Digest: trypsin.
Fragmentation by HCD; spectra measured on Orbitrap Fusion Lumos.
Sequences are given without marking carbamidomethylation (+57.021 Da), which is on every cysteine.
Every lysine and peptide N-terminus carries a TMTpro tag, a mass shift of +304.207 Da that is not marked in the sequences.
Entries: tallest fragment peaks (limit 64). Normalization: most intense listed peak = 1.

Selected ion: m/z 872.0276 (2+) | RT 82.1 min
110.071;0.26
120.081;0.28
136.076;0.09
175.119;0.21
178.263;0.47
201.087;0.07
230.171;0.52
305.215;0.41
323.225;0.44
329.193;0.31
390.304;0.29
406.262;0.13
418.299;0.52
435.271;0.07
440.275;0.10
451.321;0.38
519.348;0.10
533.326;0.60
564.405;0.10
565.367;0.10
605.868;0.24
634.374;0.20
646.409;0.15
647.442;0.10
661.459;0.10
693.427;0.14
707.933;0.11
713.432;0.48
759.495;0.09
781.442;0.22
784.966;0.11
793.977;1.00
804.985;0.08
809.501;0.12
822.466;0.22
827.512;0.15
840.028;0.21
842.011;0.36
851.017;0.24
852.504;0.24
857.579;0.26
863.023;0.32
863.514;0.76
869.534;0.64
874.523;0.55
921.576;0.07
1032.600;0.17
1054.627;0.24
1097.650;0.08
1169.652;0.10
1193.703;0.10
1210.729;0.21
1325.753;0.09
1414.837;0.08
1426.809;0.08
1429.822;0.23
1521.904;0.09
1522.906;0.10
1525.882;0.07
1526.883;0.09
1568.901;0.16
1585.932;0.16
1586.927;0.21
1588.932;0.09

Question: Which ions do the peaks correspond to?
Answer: y1 +R (175.119); y3 +PG (329.193); y8 (869.534); y8 2+ (435.271); y10 +LD (1097.650); y11 +I (1210.729); y11 2+ (605.868); y12 +D (1325.753); b1 +I (418.299); b2 +D (533.326); b3 +I (646.409); b4 +L (759.495); b5 +D (874.523); b7 +SA (1032.600); b10 2+ +LLR (707.933); b12 2+ +PG (784.966); y8-NH3 (852.504); y11-NH3 (1193.703); a1 (390.304); precursor-H2O 2+ (863.023); precursor-NH3 2+ (863.514); cleaved tag (305.215)

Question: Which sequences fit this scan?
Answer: IDILDSALLRPGR - confident, 99%

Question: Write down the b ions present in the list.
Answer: b1, b2, b3, b4, b5, b7, b10 and b12.